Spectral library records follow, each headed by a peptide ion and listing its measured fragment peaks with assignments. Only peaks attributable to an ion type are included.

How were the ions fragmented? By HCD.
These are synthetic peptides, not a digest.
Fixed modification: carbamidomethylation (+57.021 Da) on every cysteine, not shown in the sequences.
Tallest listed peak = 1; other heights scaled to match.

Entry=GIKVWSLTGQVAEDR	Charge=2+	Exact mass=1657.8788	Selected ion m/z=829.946
143.118 ... 0.031 [a2]
175.119 ... 0.081 [y1]
290.145 ... 0.071 [y2]
299.207 ... 0.121 [b3]
370.283 ... 0.045 [a4]
380.265 ... 0.152 [b4-H2O]
398.276 ... 0.583 [b4]
419.187 ... 0.030 [y3]
490.224 ... 0.079 [y4]
556.362 ... 0.054 [a5]
584.355 ... 0.173 [b5]
589.292 ... 0.044 [y5]
671.388 ... 0.065 [b6]
717.353 ... 0.042 [y6]
744.893 ... 0.299 [y13++]
774.373 ... 0.255 [y7]
784.470 ... 0.076 [b7]
820.936 ... 0.125 [p-H2O++]
875.421 ... 0.326 [y8]
885.520 ... 0.059 [b8]
988.506 ... 0.197 [y9]
1075.536 ... 0.591 [y10]
1169.662 ... 0.032 [b11]
1261.615 ... 1.000 [y11]
1360.684 ... 0.381 [y12]
1369.734 ... 0.028 [b13]
1484.777 ... 0.034 [b14]
//
Probability correct: 0.99

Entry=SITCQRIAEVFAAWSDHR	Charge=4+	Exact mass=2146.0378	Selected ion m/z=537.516
110.071 ... 0.186 [imm. H]
120.081 ... 0.902 [imm. F]
159.091 ... 0.278 [imm. W]
173.128 ... 1.000 [a2]
175.119 ... 0.345 [y1]
185.128 ... 0.073 [internal-IA]
197.129 ... 0.076 [internal-IT-H2O]
201.123 ... 0.215 [b2]
215.139 ... 0.089 [internal-IT]
312.177 ... 0.604 [y2]
430.211 ... 0.107 [y11+++]
514.233 ... 0.208 [y4]
700.305 ... 0.197 [y5]
771.351 ... 0.249 [y6]
842.382 ... 0.207 [y7]
989.470 ... 0.076 [y8]
//
Probability correct: 0.99